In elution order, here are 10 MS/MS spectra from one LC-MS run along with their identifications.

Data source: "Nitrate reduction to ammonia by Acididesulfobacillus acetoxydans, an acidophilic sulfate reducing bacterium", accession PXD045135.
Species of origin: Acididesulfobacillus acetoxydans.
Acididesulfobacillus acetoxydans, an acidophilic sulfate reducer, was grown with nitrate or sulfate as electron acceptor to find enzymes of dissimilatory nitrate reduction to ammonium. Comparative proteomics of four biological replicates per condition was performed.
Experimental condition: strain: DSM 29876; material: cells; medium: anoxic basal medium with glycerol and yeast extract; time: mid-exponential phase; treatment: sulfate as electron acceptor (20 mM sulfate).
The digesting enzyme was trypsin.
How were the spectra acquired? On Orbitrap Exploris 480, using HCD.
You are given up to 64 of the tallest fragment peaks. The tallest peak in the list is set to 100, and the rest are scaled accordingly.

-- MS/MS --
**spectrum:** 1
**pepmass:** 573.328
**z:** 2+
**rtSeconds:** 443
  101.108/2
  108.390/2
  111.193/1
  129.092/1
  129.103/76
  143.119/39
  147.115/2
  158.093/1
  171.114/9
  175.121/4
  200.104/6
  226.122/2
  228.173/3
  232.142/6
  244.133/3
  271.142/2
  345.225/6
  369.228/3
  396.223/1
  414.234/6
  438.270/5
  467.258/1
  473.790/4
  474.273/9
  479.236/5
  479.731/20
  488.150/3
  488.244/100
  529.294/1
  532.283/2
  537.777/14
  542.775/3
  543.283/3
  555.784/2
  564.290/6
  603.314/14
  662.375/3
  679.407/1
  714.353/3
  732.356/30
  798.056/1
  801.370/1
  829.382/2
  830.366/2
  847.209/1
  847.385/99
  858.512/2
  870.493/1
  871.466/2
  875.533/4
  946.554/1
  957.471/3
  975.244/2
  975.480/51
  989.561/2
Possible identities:
  AQAPVPGRPPR [very likely, 90%]
Interpreted peaks: 158.09 = y1-NH3; 175.12 = y1; 200.10 = b2; 271.14 = b3; 369.23 = y3; 438.27 = y8++; 467.26 = b5; 473.79 = y9++; 529.29 = y10-NH3++; 603.31 = b7-H2O; 662.38 = y6-NH3; 679.41 = y6; 858.51 = y8-NH3; 875.53 = y8; 946.55 = y9
Likely co-fragmented peptide: AVKDEEEIGR, charge 2, m/z 573.30; its peaks: 171.11 = b2; 232.14 = y2; 345.23 = y3; 474.27 = y4; 543.28 = b5; 732.36 = y6; 801.37 = b7; 847.39 = y7; 975.48 = y8

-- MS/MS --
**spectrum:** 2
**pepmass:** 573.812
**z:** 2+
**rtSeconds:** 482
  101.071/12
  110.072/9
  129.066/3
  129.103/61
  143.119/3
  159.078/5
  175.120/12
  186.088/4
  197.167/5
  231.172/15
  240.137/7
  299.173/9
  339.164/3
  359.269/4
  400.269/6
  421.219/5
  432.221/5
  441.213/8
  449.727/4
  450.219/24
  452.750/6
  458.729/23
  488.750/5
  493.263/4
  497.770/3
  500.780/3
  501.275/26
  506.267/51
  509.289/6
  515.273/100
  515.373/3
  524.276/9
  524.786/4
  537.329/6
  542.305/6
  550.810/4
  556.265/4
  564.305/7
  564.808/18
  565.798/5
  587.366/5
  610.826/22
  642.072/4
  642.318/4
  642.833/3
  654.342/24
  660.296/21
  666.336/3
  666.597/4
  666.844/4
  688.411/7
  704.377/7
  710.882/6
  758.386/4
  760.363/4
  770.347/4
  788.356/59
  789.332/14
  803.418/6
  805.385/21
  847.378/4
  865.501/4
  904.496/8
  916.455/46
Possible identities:
  TGSREEQKLV [near certain, 99%]
Interpreted peaks: 101.07 = imm Q; 159.08 = b2; 231.17 = y2; 359.27 = y3; 449.73 = b8-H2O++; 450.22 = b8-NH3++; 458.73 = b8++; 506.27 = b9-H2O++; 515.27 = b9++; 564.81 = prec-H2O++; 660.30 = b6; 760.36 = a7; 770.35 = b7-H2O; 788.36 = b7; 916.46 = b8

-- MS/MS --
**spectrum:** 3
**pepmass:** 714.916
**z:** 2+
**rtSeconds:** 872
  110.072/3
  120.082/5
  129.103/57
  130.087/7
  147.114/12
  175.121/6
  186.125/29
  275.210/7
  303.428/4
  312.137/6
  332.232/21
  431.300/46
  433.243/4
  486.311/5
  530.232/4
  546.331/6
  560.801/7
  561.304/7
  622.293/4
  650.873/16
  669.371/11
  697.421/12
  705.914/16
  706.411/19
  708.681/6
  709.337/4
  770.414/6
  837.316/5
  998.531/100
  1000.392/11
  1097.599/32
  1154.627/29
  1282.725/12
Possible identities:
  RVNLGETLDVGKK [near certain, 99%]
Interpreted peaks: 129.10 = y1-H2O; 130.09 = y1-NH3; 147.11 = y1; 186.13 = internal-GK; 275.21 = y2; 332.23 = y3; 431.30 = y4; 546.33 = y5; 669.37 = b6; 705.91 = prec-H2O++; 706.41 = prec-NH3++; 770.41 = b7; 998.53 = b9; 1097.60 = b10; 1154.63 = b11; 1282.73 = b12

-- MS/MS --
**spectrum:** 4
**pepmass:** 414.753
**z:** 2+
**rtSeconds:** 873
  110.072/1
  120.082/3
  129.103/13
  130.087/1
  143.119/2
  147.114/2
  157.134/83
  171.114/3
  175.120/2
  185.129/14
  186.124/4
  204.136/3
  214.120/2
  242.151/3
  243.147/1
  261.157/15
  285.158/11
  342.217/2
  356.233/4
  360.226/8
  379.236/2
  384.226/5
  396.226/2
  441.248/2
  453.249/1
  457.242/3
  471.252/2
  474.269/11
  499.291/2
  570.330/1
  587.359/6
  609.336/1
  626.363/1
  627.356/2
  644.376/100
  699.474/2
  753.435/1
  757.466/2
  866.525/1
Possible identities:
  AIGLNVGGK [near certain, 99%]
Interpreted peaks: 129.10 = y1-H2O; 130.09 = y1-NH3; 143.12 = internal-IG-CO; 147.11 = y1; 157.13 = a2; 171.11 = internal-IG; 185.13 = b2; 186.12 = y2-H2O; 204.14 = y2; 214.12 = internal-NV; 242.15 = b3; 243.15 = y3-H2O; 261.16 = y3; 285.16 = internal-GLN; 342.22 = y4-H2O; 360.23 = y4; 379.24 = y8++; 384.23 = internal-GLNV; 457.24 = y5-NH3; 474.27 = y5; 570.33 = y6-NH3; 587.36 = y6; 627.36 = y7-NH3; 644.38 = y7; 757.47 = y8

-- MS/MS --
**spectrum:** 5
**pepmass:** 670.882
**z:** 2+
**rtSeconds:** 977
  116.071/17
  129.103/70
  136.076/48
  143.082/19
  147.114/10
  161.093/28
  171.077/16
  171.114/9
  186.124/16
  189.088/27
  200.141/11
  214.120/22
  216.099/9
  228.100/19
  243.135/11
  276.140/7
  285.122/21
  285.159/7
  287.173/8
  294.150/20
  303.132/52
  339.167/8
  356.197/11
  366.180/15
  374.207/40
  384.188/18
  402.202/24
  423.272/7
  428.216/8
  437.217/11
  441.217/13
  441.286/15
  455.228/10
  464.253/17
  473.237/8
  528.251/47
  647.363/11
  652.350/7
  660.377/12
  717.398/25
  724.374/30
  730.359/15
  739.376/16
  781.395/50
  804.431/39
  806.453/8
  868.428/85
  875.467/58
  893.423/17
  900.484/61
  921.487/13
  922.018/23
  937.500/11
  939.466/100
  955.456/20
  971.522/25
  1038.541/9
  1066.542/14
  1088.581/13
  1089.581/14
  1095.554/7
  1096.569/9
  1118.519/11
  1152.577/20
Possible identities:
  GLAKAPGDTELLR [very likely, 90%]
Interpreted peaks: 171.11 = b2; 423.27 = b5-H2O; 441.29 = b5; 900.48 = y8; 971.52 = y9
Likely co-fragmented peptide: STGGVASGPVSFM[Oxidation]K, charge 2, m/z 670.83; its peaks: 147.11 = y1; 189.09 = b2; 294.15 = y2; 303.13 = b4; 441.22 = y3; 473.24 = b6; 528.25 = y4; 724.37 = y6; 781.40 = y7; 868.43 = y8; 939.47 = y9; 1095.55 = y11; 1152.58 = y12

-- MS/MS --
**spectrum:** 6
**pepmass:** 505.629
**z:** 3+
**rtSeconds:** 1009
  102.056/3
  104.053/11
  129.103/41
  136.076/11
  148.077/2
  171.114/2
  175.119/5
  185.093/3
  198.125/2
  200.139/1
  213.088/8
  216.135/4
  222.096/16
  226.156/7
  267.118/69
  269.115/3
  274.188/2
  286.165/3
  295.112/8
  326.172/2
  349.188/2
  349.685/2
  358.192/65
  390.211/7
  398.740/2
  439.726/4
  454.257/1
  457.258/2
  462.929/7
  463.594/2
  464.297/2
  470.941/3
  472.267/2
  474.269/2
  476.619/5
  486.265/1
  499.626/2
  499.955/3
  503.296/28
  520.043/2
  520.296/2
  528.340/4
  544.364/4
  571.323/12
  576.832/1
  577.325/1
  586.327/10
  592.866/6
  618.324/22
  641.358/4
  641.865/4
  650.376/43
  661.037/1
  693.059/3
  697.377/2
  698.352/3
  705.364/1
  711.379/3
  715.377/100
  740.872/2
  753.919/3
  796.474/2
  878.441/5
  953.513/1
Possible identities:
  SKDEERLLAGLRK [very likely, 90%]
Interpreted peaks: 102.06 = imm E; 129.10 = y1-H2O; 198.13 = b2-H2O; 200.14 = y3-NH3++; 216.14 = b2; 222.10 = b4-NH3++; 476.62 = y12+++; 486.27 = b8++; 499.63 = prec-H2O+++; 499.96 = prec-NH3+++; 528.34 = y9++; 544.36 = y5; 592.87 = y10++; 641.87 = y11-NH3++; 650.38 = y11++; 953.51 = b8-H2O
Likely co-fragmented peptide: MYPDLSQR, charge 2, m/z 505.24; its peaks: 175.12 = y1; 295.11 = b2; 390.21 = y3; 503.30 = y4; 618.32 = y5; 715.38 = y6; 878.44 = y7

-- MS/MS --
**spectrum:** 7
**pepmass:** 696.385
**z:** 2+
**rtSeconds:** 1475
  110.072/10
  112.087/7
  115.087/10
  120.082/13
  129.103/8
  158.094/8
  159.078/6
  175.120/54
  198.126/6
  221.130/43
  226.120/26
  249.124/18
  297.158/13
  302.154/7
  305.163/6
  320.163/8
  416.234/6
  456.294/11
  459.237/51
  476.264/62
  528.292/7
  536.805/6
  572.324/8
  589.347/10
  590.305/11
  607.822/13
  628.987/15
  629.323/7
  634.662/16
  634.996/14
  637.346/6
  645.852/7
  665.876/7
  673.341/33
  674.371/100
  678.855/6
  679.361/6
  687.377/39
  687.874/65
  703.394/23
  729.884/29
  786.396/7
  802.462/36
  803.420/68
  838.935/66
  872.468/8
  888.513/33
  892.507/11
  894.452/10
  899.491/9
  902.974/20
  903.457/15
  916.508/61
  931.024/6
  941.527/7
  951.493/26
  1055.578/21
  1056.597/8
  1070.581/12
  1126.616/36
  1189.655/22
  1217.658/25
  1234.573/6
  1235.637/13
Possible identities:
  TFANRVNIPGFR [near certain, 99%]
Interpreted peaks: 112.09 = imm R-NH3; 120.08 = imm F; 158.09 = y1-NH3; 175.12 = y1; 221.13 = a2; 249.12 = b2; 302.15 = b3-H2O; 305.16 = y2-NH3; 320.16 = b3; 459.24 = y4-NH3; 476.26 = y4; 528.29 = y9-NH3++; 536.81 = y9++; 572.32 = y10++; 589.35 = y5; 590.31 = b5; 637.35 = y11-NH3++; 687.38 = prec-H2O++; 687.87 = prec-NH3++; 703.39 = y6; 786.40 = b7-NH3; 802.46 = y7; 803.42 = b7; 888.51 = a8; 916.51 = b8; 941.53 = y8-NH3; 1055.58 = y9-NH3; 1070.58 = b10; 1126.62 = y10-NH3; 1189.66 = a11; 1217.66 = b11

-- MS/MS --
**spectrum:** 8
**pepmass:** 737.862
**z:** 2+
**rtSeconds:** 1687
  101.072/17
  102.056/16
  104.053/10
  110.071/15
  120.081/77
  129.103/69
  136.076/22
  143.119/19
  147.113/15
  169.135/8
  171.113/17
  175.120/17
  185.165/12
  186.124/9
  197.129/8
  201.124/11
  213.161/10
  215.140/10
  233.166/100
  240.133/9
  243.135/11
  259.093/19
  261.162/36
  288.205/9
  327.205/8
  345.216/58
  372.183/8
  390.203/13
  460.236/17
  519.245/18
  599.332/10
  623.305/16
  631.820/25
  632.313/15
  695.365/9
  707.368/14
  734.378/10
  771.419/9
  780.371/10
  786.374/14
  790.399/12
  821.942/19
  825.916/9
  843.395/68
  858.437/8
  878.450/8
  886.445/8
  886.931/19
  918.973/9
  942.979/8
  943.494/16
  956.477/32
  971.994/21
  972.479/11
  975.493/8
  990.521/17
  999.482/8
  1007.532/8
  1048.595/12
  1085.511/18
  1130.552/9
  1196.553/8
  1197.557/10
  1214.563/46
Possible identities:
  FIEEIGYYDPTK [near certain, 99%]
Interpreted peaks: 102.06 = imm E; 120.08 = imm F; 129.10 = y1-H2O; 136.08 = imm Y; 143.12 = internal-IG-CO; 147.11 = y1; 171.11 = internal-IG; 215.14 = internal-IE-CO; 233.17 = a2; 243.14 = internal-IE; 259.09 = internal-EE; 261.16 = b2; 327.21 = y3-H2O; 345.22 = y3; 390.20 = b3; 460.24 = y4; 519.25 = b4; 623.31 = y5; 786.37 = y6; 843.40 = y7; 956.48 = y8; 1085.51 = y9; 1196.55 = y10-H2O; 1197.56 = y10-H2O M+1; 1214.56 = y10

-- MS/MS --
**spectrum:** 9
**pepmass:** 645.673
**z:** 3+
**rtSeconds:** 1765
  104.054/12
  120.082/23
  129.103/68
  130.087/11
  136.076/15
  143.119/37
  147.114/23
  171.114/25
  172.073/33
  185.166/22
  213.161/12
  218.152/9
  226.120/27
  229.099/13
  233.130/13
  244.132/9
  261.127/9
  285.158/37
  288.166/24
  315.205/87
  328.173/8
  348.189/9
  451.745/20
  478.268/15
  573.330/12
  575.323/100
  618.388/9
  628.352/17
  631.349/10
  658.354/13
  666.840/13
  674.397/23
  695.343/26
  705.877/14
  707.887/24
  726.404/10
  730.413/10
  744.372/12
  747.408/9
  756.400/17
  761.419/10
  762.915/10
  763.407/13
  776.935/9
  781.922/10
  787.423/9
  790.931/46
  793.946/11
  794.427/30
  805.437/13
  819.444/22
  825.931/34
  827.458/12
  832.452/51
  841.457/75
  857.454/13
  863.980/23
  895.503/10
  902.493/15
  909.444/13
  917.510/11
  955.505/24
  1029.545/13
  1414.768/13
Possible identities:
  NGLPQGKFDALVSM[Oxidation]LNSK [very likely, 90%]
Interpreted peaks: 104.05 = imm M; 120.08 = imm F; 129.10 = y1-H2O; 130.09 = y1-NH3; 147.11 = y1; 172.07 = b2; 285.16 = b3; 348.19 = y3; 631.35 = y6-CH4SO; 695.34 = y6; 730.41 = y7-CH4SO; 794.43 = b15++; 825.93 = y15++
Likely co-fragmented peptide: AVLDKMEAQLRPVETPMVPYPAK, charge 4, m/z 646.60; its peaks: 171.11 = b2; 218.15 = y2; 315.21 = y3; 478.27 = y4; 575.32 = y5; 805.44 = y7

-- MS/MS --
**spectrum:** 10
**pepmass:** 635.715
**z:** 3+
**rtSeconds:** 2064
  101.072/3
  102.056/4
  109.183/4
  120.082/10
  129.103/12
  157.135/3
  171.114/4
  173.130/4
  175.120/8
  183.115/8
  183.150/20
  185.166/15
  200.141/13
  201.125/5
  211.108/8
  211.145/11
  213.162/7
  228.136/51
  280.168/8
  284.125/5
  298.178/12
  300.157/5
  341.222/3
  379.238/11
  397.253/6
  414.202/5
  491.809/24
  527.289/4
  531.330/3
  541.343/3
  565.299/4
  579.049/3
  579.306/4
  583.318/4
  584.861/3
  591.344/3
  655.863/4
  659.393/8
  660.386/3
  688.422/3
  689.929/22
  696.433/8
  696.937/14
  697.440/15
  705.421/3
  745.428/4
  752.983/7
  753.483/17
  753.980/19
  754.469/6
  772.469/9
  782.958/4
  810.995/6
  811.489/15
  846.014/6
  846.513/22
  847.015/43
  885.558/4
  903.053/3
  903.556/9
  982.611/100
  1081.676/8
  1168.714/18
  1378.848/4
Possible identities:
  LNIGEPISVPIIQDLKR [near certain, 99%]
Interpreted peaks: 101.07 = imm Q; 102.06 = imm E; 171.11 = internal-IG; 173.13 = internal-IS-CO; 175.12 = y1; 183.12 = internal-IS-H2O; 183.15 = internal-PI-CO; 200.14 = a2; 201.13 = internal-IS; 211.11 = b2-NH3; 211.15 = internal-PI; 228.14 = b2; 280.17 = internal-PIS-H2O; 284.13 = internal-GEP; 298.18 = internal-PIS; 300.16 = internal-IGE; 341.22 = b3; 414.20 = internal-NIGE; 491.81 = y8++; 527.29 = b5; 531.33 = y4; 541.34 = y9++; 584.86 = y10++; 659.39 = y5; 689.93 = y12++; 754.47 = y6-H2O; 772.47 = y6; 782.96 = y14++; 885.56 = y7; 982.61 = y8; 1081.68 = y9; 1168.71 = y10; 1378.85 = y12